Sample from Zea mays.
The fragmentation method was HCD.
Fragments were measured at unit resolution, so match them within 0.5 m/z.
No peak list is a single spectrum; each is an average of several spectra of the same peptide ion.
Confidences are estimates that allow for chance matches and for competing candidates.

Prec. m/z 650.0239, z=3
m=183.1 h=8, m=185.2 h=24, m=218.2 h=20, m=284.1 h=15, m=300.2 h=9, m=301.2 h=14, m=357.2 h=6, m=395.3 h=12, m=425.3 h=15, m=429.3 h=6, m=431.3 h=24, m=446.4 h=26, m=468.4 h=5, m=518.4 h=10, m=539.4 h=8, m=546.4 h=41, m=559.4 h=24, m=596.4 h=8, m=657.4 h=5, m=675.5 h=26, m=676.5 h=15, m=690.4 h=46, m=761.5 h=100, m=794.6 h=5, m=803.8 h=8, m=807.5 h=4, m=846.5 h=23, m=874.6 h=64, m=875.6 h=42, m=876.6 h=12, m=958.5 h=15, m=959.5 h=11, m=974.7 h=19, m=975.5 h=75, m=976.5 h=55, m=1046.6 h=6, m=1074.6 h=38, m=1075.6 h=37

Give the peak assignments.
218.2: y2 | 395.3: b7^2+ | 446.4: y4 | 518.4: a5 | 546.4: b5 | 559.4: y5 | 657.4: b6-H2O | 675.5: b6 | 690.4: y6 | 761.5: y7 | 846.5: b8 | 874.6: y8 | 875.6: y8 iso1 | 958.5: b9-NH3 | 959.5: b9-NH3 iso1 | 975.5: b9 | 976.5: b9 iso1 | 1046.6: a10 | 1074.6: b10

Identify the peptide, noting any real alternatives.
HLPVVENGEVIAMLDIAK [almost certain, 99%]

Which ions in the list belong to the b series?
b5, b6, b7, b8, b9 and b10.

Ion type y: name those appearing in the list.
y2, y4, y5, y6, y7 and y8.

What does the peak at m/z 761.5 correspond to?
You are looking at y7 at m/z 761.5, which corresponds to the last 7 residues (AMLDIAK), charge 1+.

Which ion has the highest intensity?
Assignment for m/z 761.5: y7, i.e. the last 7 residues (AMLDIAK), charge 1+.